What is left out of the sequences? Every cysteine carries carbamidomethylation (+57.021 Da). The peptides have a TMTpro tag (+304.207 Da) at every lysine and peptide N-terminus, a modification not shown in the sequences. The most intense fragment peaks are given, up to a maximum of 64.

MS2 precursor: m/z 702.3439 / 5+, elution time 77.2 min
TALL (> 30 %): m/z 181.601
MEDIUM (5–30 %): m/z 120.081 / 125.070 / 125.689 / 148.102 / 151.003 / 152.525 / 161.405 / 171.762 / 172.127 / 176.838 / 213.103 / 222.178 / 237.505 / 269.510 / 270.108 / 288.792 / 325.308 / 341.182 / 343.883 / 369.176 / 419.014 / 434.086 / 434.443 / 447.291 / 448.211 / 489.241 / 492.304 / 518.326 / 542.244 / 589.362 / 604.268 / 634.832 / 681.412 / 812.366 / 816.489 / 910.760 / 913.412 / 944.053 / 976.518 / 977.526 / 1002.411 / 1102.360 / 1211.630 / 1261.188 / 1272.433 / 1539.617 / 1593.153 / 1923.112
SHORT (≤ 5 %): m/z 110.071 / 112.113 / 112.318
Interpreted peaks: y4 at 489.24; y5 at 604.27; y7 at 812.37; y8 at 913.41; b2 at 447.29; b3 at 518.33; b4 at 589.36; b6 at 816.49; b7 at 976.52; internal PGD at 270.11; internal PGDV at 369.18; Imm-H at 110.07; Imm-F at 120.08; b7+i at 977.53
Shortlist:
- AAAANLCPGDVILAIDGFGTESM(+15.99)THADAQDR | 90%
Formula: C141[13C]7H236N40[15N]2O52S2; Calculated mass: 3506.6731 Da; Precursor mass error: +2.9 ppm; Intensity explained: 29%; Bonds covered: 9 of 30; Precursor neutral mass: 3506.683 Da

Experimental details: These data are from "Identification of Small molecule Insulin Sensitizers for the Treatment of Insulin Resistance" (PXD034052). The sample analysed here came from Mus musculus. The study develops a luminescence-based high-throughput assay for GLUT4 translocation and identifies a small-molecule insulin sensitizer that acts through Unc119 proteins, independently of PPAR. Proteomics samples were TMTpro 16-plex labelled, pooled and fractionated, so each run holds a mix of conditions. Sample conditions: multiplex: pooled TMTpro-16plex channels of mixed experimental conditions. Digest: trypsin. Mass spectrometer Orbitrap Eclipse, fragmentation HCD.